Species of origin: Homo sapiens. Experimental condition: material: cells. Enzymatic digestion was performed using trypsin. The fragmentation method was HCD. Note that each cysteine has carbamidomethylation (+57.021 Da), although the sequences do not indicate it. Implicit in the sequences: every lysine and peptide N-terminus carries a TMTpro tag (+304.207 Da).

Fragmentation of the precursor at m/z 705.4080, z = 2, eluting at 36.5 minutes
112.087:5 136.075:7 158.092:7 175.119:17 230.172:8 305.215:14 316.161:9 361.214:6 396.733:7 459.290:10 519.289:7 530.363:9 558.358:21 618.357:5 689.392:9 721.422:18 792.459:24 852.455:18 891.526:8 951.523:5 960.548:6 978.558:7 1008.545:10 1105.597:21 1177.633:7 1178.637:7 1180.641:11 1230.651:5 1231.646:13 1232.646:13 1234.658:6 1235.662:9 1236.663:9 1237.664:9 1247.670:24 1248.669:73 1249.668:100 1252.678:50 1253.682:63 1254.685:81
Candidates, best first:
* PGVYAVSVTGR, probability 99%
PTMs: only the fixed ones; Mass error: +1.1 ppm; Explained intensity: 29%; Bonds covered: 8 of 10; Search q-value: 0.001
Explained peaks: b5 792.46; b3 558.36; y8 852.46; b4 721.42; y1 175.12; whole tag 305.22; y10 1008.55; b2 459.29; a3 530.36; y7 689.39; y3-NH3 316.16; b6 891.53; y5 519.29; y1-NH3 158.09; b7 978.56; imm. Y 136.08; b7-H2O 960.55; y9 951.52; imm. R-NH3 112.09; y6 618.36